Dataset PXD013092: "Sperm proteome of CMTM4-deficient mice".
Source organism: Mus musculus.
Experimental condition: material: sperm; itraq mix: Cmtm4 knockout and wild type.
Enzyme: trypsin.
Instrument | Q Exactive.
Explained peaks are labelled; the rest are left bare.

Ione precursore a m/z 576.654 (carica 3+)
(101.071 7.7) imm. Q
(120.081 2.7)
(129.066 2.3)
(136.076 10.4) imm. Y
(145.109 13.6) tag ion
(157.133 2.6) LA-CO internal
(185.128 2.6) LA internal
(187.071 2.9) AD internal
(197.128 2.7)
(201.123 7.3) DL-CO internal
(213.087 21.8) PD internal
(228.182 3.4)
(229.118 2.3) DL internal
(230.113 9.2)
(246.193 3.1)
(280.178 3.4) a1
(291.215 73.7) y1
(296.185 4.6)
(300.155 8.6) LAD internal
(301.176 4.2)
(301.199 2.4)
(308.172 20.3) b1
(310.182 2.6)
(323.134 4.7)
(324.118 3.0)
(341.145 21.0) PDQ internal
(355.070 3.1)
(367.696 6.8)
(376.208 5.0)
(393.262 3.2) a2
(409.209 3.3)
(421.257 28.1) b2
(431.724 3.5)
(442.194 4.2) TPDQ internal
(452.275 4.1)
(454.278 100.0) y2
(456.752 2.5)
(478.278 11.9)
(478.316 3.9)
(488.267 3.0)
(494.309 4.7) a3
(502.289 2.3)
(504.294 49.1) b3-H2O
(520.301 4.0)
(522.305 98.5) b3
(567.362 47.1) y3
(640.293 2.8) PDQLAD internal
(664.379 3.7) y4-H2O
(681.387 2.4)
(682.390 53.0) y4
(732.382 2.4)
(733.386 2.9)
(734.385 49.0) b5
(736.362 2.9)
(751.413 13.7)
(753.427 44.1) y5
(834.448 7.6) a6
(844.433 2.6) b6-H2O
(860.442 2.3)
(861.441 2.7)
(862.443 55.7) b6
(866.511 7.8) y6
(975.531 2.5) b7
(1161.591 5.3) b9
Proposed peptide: (itraq4)-YITPDQLADLYK(itraq4)
Estimated confidence: 0.99
Chemical formula: C75[13C]6H126N16[15N]2O23
Monoisotopic mass: 1726.9385 Da
Backbone bonds with an ion: 10 of 11
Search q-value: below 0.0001
Protein match: Alpha-enolase (Eno1, P17182)
Organism: Mus musculus
Precursor neutral mass: 1726.940 Da
Order not shown by the fragments: P4-D5